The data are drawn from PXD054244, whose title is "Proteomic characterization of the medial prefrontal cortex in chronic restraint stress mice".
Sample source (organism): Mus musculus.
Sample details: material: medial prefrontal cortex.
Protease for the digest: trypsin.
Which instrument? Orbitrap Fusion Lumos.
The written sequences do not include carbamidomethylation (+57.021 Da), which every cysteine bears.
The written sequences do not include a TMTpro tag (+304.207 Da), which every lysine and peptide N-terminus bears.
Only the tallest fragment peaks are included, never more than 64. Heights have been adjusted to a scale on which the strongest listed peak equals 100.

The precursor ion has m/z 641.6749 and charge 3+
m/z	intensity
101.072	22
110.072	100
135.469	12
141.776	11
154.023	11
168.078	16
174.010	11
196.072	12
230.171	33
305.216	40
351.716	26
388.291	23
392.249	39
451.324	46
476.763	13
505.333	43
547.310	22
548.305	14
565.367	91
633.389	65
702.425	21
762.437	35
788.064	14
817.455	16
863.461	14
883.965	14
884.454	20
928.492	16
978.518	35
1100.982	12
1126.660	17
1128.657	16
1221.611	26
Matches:
1) SLQETDQDHNK, confident
PTMs: only the fixed ones
Formula: C68[13C]14H133N19[15N]4O29
Theoretical neutral mass: 1921.9991 Da
Bonds covered: 9 of 10
Protein: Ubiquitin carboxyl-terminal hydrolase 45 (Usp45, Q8K387)
Neutral mass: 1922.003 Da
Order not fixed by the main ion series: T5-D6
Ions assigned:
101.072 imm. Q
110.072 imm. H
305.216 tag ion
351.716 y3++
392.249 b1
451.324 y1
505.333 b2
565.367 y2
633.389 b3
702.425 y3
762.437 b4
817.455 y4
928.492 y5-NH3
978.518 b6
1221.611 b8